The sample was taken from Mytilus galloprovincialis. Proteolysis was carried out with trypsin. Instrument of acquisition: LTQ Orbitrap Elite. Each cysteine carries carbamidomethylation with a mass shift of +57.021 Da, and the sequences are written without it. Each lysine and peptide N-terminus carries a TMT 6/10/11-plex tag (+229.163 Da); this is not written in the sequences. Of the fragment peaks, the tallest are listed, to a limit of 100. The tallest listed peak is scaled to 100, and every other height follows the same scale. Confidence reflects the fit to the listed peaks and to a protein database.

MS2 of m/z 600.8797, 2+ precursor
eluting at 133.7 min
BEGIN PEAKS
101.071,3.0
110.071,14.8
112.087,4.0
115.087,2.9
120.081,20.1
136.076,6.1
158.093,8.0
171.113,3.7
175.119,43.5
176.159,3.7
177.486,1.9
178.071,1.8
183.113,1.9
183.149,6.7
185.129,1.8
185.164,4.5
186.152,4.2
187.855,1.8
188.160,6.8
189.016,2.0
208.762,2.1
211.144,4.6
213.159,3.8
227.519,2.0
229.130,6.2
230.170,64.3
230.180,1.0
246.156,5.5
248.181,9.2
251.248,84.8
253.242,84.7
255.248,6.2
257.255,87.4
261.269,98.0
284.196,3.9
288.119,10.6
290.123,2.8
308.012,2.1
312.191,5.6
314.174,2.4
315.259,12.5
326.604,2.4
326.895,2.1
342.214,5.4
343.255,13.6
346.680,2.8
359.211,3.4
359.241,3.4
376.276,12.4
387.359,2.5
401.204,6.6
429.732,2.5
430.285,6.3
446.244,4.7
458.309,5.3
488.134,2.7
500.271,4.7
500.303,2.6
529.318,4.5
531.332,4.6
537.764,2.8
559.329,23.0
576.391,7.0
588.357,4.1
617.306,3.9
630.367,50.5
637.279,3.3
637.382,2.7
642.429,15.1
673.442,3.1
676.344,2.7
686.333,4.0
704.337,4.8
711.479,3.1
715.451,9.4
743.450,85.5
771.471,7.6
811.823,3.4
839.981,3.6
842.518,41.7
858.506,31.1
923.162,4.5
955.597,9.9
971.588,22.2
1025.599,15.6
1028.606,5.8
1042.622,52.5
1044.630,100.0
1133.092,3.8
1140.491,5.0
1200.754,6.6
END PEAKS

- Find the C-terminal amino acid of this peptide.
  The residue is arginine (R).

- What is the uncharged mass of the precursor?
  Mass (neutral) 1199.745 Da, computed as (m/z − 1.00728) × 2.

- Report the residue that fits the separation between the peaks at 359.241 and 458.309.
  Delta = 99.068; match: valine (V) (residue mass 99.068).

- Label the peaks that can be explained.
  175.119	y_1
246.156	y_2
359.241	y_3
458.309	y_4
642.429	y_6
771.471	y_7
858.506	y_8
343.255	b_1
430.285	b_2
559.329	b_3
630.367	b_4
743.450	b_5
842.518	b_6
955.597	b_7
158.093	y_1-NH3
229.130	y_2-NH3
342.214	y_3-NH3
315.259	a_1
531.332	a_3
715.451	a_5
1200.754	prec
284.196	int(ALV)
288.119	int(SEA)
314.174	int(EAL)
401.204	int(SEAL)
112.087	Imm-R-NH3
230.170	tag ion

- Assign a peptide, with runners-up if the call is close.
  LSEALVLAR
Est. probability: 99%

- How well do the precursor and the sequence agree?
  The calculated m/z equals 600.8793; accordingly, the error equals +0.7 ppm.

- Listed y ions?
  y1, y2, y3, y4, y6, y7 and y8.

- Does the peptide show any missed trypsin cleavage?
  None were missed.

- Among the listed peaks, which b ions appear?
  b1, b2, b3, b4, b5, b6 and b7.